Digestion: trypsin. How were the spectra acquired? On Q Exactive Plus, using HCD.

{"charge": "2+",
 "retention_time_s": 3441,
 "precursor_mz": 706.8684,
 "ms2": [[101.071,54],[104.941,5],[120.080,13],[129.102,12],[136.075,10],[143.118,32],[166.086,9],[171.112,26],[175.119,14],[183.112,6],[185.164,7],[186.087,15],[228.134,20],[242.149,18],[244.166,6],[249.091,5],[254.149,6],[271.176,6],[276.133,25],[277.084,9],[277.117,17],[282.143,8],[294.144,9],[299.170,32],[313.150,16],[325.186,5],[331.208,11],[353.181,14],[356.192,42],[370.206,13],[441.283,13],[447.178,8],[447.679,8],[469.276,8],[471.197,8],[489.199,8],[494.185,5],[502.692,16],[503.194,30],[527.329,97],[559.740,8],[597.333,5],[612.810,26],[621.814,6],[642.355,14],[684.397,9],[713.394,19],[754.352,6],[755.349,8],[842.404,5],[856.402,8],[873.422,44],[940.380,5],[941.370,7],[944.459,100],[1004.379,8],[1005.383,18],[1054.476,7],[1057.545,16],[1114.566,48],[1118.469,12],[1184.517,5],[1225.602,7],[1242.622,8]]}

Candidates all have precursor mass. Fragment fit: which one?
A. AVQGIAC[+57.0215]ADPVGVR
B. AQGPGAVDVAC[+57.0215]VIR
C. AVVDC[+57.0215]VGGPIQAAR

Option A: AVQGIAC[+57.0215]ADPVGVR. The matched b and y ions number 15 for A, 1 for B and 4 for C.

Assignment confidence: 0.99
What each peak is: 175.119: y1 | 331.208: y3 | 527.329: y5 | 642.355: y6 | 713.394: y7 | 873.422: y8 | 944.459: y9 | 1057.545: y10 | 1114.566: y11 | 1242.622: y12 | 621.814: y12++ | 171.112: b2 | 299.170: b3 | 356.192: b4 | 469.276: b5 | 856.402: y8-NH3 | 1225.602: y12-NH3 | 612.810: y12-H2O++ | 282.143: b3-NH3 | 754.352: b8-NH3 | 143.118: a2 | 271.176: a3 | 441.283: a5 | 186.087: int(QG) | 228.134: int(VQ) | 242.149: int(GIA) | 254.149: int(PVG) | 370.206: int(QGIA) | 101.071: Imm-Q